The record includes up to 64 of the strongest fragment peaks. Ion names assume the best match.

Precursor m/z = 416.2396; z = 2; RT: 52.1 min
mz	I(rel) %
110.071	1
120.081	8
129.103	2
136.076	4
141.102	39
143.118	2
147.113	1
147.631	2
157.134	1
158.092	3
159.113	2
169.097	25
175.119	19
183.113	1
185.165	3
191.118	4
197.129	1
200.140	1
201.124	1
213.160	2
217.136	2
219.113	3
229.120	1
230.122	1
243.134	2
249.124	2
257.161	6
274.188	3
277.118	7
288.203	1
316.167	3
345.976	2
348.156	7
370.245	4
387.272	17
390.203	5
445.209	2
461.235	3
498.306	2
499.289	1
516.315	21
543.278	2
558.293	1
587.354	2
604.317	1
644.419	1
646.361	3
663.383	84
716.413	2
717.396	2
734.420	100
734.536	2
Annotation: 120.081 (immonium F) | 141.102 (a2) | 158.092 (y1-NH3) | 169.097 (b2) | 175.119 (y1) | 185.165 (int. LV-CO) | 191.118 (int. AF-CO) | 213.160 (int. LV) | 219.113 (int. AF) | 243.134 (int. EL) | 249.124 (int. FE-CO) | 257.161 (y2-NH3) | 274.188 (y2) | 277.118 (int. FE) | 316.167 (b3) | 348.156 (int. AFE) | 370.245 (y3-NH3) | 387.272 (y3) | 390.203 (int. FEL) | 445.209 (b4) | 498.306 (y4-H2O) | 499.289 (y4-NH3) | 516.315 (y4) | 558.293 (b5) | 646.361 (y5-NH3) | 663.383 (y5) | 716.413 (y6-H2O) | 717.396 (y6-NH3) | 734.420 (y6)
Peptide call: PAFELVR [99%]
Mods: none; Chemical formula: C39H62N10O10; Intensity explained: 91%; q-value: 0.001; Observed mass: 830.465 Da; Residues whose order the peaks leave open: none

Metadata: Source species: Moorella thermoacetica ATCC 39073. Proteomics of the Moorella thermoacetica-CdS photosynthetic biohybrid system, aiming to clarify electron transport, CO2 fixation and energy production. Sample details: strain: ATCC 39073. The proteins were cleaved with trypsin. Run on Orbitrap Fusion Lumos, fragmented with HCD.